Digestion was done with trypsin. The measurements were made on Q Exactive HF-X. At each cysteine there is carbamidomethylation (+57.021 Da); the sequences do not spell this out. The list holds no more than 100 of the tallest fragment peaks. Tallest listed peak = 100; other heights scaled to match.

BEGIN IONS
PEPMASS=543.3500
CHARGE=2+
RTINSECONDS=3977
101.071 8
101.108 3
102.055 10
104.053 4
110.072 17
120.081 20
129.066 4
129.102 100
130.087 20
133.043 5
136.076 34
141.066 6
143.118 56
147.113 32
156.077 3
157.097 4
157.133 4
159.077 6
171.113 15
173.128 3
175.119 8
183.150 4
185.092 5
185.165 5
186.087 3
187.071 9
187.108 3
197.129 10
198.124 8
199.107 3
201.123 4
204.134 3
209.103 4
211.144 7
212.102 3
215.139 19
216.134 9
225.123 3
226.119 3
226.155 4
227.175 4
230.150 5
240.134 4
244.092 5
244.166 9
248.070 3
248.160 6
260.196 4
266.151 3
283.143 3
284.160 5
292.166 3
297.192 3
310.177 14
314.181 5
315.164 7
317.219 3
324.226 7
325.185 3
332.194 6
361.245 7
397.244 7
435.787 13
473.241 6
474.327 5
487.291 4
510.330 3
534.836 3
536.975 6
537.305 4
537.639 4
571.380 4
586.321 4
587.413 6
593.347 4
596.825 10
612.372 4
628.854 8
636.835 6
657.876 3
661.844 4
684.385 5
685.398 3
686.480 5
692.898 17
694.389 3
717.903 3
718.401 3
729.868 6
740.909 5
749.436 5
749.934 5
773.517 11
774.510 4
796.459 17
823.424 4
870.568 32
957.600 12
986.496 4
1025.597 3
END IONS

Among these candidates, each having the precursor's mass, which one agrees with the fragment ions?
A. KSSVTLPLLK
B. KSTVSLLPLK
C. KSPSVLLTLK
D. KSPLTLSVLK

C = KSPSVLLTLK. Matches among the b and y ions: 6 for A, 6 for B, 12 for C and 7 for D.

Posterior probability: 0.99
Fragment assignments:
101.108 a(1)+
129.102 y(1)-H2O+
130.087 y(1)-NH3+
147.113 y(1)+
198.124 b(2)-H2O+
199.107 b(2)-NH3+
216.134 b(2)+
260.196 y(2)+
266.151 int. PSV-H2O
284.160 int. PSV
361.245 y(3)+
397.244 int. PSVL
435.787 y(8)++
474.327 y(4)+
510.330 int. PSVLL
534.836 prec-NH3++
587.413 y(5)+
612.372 b(6)+
686.480 y(6)+
773.517 y(7)+
870.568 y(8)+
957.600 y(9)+